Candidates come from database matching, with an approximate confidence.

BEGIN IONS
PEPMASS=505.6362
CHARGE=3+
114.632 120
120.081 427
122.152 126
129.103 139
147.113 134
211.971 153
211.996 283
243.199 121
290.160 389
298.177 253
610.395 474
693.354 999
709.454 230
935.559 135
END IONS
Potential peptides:
1. KIAPTVVIPYNTAK - 0.90
PTMs: none
Elemental formula: C71H119N17O19
Calculated mass: 1513.8868 Da
Error: -0.0 ppm
Bond coverage: 4 of 13
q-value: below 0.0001
Taxon: Bacillus subtilis
Neutral mass: 1513.887 Da
Residues whose order the peaks leave open: K1-V6, P9-A13
Peak annotations: 693.354 y(6); 610.395 b(6); 298.177 int PTV; 709.454 b(7); 129.103 y(1)-H2O; 147.113 y(1)

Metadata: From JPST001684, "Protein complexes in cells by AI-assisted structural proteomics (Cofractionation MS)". The sample comes from Bacillus subtilis subsp. subtilis str. 168. Conditions of this sample: strain: 168. The proteins were cleaved with trypsin. Acquisition was done on Q Exactive.